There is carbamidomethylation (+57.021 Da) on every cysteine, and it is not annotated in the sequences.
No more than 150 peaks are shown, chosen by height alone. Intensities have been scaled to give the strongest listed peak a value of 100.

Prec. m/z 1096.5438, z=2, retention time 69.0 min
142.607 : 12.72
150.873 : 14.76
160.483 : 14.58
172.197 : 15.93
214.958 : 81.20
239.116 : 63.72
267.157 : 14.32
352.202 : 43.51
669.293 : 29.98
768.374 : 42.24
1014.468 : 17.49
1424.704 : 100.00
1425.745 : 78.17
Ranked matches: {"THLMDAVPVTLGQEFSGYAR": 0.90}
Mods: none
Calculated monoisotopic mass: 2191.0732 Da
Explained intensity: 56%
Cleavages seen: 5 of 19
Protein's organism: Mycobacterium tuberculosis
Observed mass: 2191.073 Da
Peak assignments:
239.116 b2
352.202 b3
669.293 b6
768.374 b7
1014.468 y9
1424.704 y13

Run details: The origin of the sample is Mycobacterium tuberculosis. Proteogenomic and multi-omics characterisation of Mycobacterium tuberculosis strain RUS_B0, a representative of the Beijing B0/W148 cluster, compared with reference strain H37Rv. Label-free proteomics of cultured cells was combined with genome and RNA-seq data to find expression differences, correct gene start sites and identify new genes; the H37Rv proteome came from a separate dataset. Sample details: material: cells; medium: Middlebrook 7H9 with OADC; extract: whole-cell lysate, in-gel trypsin digest. Protease: trypsin. Instrument: Q Exactive.